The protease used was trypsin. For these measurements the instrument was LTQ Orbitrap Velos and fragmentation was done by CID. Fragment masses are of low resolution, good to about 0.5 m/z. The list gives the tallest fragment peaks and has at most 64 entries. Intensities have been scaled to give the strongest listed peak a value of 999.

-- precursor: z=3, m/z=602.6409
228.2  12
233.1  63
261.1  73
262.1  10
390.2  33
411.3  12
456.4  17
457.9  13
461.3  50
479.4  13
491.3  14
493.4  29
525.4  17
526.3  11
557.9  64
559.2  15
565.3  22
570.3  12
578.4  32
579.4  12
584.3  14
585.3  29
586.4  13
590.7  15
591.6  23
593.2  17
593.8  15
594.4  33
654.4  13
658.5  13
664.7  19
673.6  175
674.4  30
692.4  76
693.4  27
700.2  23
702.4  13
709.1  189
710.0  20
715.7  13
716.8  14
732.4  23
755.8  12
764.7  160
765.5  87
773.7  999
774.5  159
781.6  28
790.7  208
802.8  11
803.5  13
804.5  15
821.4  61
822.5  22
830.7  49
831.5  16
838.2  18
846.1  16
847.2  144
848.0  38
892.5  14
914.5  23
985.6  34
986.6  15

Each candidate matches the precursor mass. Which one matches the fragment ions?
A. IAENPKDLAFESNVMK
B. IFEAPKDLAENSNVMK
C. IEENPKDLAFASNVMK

B, namely IFEAPKDLAENSNVMK. b and y ions with a match: 8 for A, 22 for B and 8 for C.

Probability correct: 99%
Interpreted peaks: a(2)+ = 233.1; b(3)+ = 390.2; b(4)+ = 461.3; b(9)++ = 493.4; b(10)++ = 557.9; y(5)+ = 578.4; y(5)+ M+1 = 579.4; y(12)++ = 673.6; y(6)+ = 692.4; y(6)+ M+1 = 693.4; y(13)++ = 709.1; b(14)++ or y(14)-H2O++ = 764.7; y(14)++ = 773.7; y(7)+ = 821.4; y(7)+ M+1 = 822.5; b(15)++ = 830.7; y(15)++ = 847.2; b(8)+ = 914.5; b(9)+ = 985.6; b(9)+ M+1 = 986.6